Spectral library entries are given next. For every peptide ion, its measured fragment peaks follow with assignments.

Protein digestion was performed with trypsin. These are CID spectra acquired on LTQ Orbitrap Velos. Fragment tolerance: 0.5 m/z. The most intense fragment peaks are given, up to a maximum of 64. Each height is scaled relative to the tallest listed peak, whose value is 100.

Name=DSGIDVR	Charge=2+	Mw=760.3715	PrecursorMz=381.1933
m/z (Th)	intensity	annotation
130.0	1
157.0	1
175.1	10	y1 or a2
185.2	3	b2-H2O
203.0	16	b2
213.2	2
242.1	4	b3-H2O
249.1	1
260.0	3	b3
274.2	14	y2
280.2	1
288.2	2
299.6	3
312.3	1
316.1	2
323.6	3
327.2	4
341.3	1
345.2	14	a4
349.2	1
350.3	2
355.0	15
362.4	2
363.3	9
368.9	5
369.9	2
372.2	100	parent-H2O^2
373.2	15
374.8	9
389.3	40	y3
403.5	2
437.5	1
438.4	1
440.4	3
445.4	6
446.3	1
451.3	2
452.3	1
464.9	20
465.8	2
470.3	3	b5-H2O
488.2	8	b5
489.7	1
500.8	2
502.4	9	y4
505.4	2
511.4	2
512.4	1
514.6	4
518.4	2
559.4	49	y5
560.4	1	y5 M+1
569.4	1
574.4	1
587.3	1
$$$$
Match probability: 99%

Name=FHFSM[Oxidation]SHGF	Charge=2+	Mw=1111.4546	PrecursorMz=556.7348
m/z (Th)	intensity	annotation
212.2	4
221.1	15
257.1	5	a2
268.1	10
285.1	40	b2
286.2	4
350.2	26
384.3	4
402.3	100
403.3	9
431.6	9
432.2	19	b3
433.3	5	b3 M+1
437.7	8
445.9	13	b7^2
447.0	5
454.4	8
463.4	12
469.2	9
473.2	6
474.4	15	b8^2 or y8-H2O^2
483.4	35	y8^2
497.2	28
498.3	4
507.3	5
517.3	49
518.3	6
524.9	36
530.0	6
532.6	5
533.5	4
539.1	45
539.8	17
544.8	5
547.6	47	parent-H2O^2
548.3	19
568.3	6
578.4	5
596.2	25
597.4	4
616.4	62
617.4	13
634.5	5
663.4	4	y6-H2O
681.3	17	y6
682.3	6	y6 M+1
693.3	7
711.3	66
712.4	14
763.5	81
764.5	25
765.5	4
797.5	7
798.4	4
810.4	4	y7-H2O
828.4	79	y7
829.4	23	y7 M+1
851.6	5
853.5	5
892.5	22
893.5	6
925.5	4
949.5	14
950.5	4
$$$$
Match probability: 99%

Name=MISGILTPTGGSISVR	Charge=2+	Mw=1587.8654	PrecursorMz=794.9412
m/z (Th)	intensity	annotation
361.2	4
371.2	5	b4-H2O
389.2	6	b4
472.3	4
474.3	9	y4
475.3	4	y4 M+1
484.3	5	b5-H2O
502.3	16	b5
574.2	6
585.3	6
587.4	8	a6
597.3	5	b6-H2O
603.3	8
615.3	16	b6
616.3	5	b6 M+1
664.1	12	y14-H2O^2
673.0	15	y14^2
675.3	5	y7
680.6	3
681.6	4
688.4	6	a7
689.5	5
698.4	22	b7-H2O
699.5	5
713.0	4
716.4	32	b7
717.5	10	b7 M+1
728.7	4
730.6	5
759.6	4
760.5	4
762.6	4
764.8	6
767.7	4
773.5	6
774.6	6
776.6	16	y8
777.5	18
778.5	7
780.5	4
782.2	5
783.0	11
785.8	24	parent-H2O^2
786.5	14
872.9	3
873.5	100	y9
874.5	41	y9 M+1
875.6	6
912.6	4
974.6	61	y10
975.6	28	y10 M+1
976.6	5
1017.5	42
1069.7	4	y11-H2O
1070.7	4
1087.7	49	y11
1088.7	25	y11 M+1
1089.7	4
1112.2	15
1117.7	3
1146.6	21
1228.8	4	b13
1245.7	6
1344.7	6	y14
$$$$
Match probability: 99%

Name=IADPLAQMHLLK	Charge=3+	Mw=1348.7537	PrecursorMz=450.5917
m/z (Th)	intensity	annotation
157.1	4	a2
185.1	5	b2
300.2	5	b3
344.2	3
386.9	1
389.4	2	y10^3
415.3	1
432.3	3
433.3	4
434.3	3
438.7	1
441.0	2
442.0	1
510.3	2
526.0	45	y9^2
545.6	3
574.3	1
575.0	2
582.8	2
583.6	100	y10^2
584.5	2
619.1	56	y11^2
620.0	2
624.1	1
840.5	1
$$$$
Match probability: 99%

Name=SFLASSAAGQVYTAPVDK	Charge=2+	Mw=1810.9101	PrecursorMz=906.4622
m/z (Th)	intensity	annotation
312.1	4
458.2	94	y4
459.3	6	y4 M+1
488.3	5	b5-H2O
529.3	24	y5
557.4	4
559.3	4
575.3	4	b6-H2O
628.4	12
629.3	4
630.4	35	y6
646.2	11	b7-H2O
664.2	6	b7
699.4	9
717.4	22	b8-H2O
735.4	8	b8
756.4	6
774.4	7	b9-H2O
789.6	7	y16^2
792.3	5	b9
793.4	60	y7
794.4	8	y7 M+1
843.6	4
873.6	6
884.3	4
887.7	5
888.6	24
889.5	6
891.6	5
892.5	28	y8
893.5	10	y8 M+1
920.4	4	b10
983.6	4
984.6	4
1000.5	6
1001.6	16	b11-H2O
1002.6	5
1019.5	32	b11
1020.6	26	y9
1021.5	5	y9 M+1
1077.6	100	y10
1078.7	20	y10 M+1
1133.5	4
1148.7	56	y11
1149.7	13	y11 M+1
1164.7	7	b12-H2O
1182.6	19	b12
1219.7	19	y12
1220.6	6	y12 M+1
1265.6	14	b13-H2O
1283.6	21	b13
1284.6	8	b13 M+1
1306.7	17	y13
1318.7	14
1319.8	8
1336.7	57	b14-H2O
1337.7	18
1354.6	64	b14
1355.7	26	b14 M+1
1393.7	17	y14
1394.8	6	y14 M+1
1464.8	4	y15
1550.8	6	b16
1665.9	4	b17
$$$$
Match probability: 99%